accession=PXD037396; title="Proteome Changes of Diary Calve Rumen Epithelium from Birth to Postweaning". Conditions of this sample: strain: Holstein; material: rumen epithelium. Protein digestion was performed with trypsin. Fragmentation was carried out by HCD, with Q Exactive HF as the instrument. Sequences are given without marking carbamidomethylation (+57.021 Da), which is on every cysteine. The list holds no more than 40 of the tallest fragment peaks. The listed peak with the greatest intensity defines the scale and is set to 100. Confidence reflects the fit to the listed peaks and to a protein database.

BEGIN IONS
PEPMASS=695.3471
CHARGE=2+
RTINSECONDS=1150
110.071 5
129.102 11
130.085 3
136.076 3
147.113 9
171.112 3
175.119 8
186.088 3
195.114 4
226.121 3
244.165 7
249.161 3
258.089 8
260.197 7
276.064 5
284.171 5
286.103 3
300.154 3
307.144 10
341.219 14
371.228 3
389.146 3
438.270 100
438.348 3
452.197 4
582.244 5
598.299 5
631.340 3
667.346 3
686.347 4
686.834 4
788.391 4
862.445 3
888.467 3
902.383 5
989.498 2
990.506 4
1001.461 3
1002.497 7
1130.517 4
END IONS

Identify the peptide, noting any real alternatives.
SGDKNDDGLVEIK
Certainty: 0.99

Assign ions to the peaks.
- y1-H2O, 129.102
- y1, 147.113
- y2, 260.197
- b9, 902.383
- prec-NH3²⁺, 686.834
- prec-H2O²⁺, 686.347
- y3-H2O, 371.228
- b10, 1001.461
- y8, 888.467
- y1-NH3, 130.085

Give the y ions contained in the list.
y1, y2 and y8.

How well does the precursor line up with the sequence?
The m/z should be 695.3464 in theory, so the error is +0.9 ppm.

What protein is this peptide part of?
Matrin-3 (MATR3, F1MXI4), residues 754 to 766.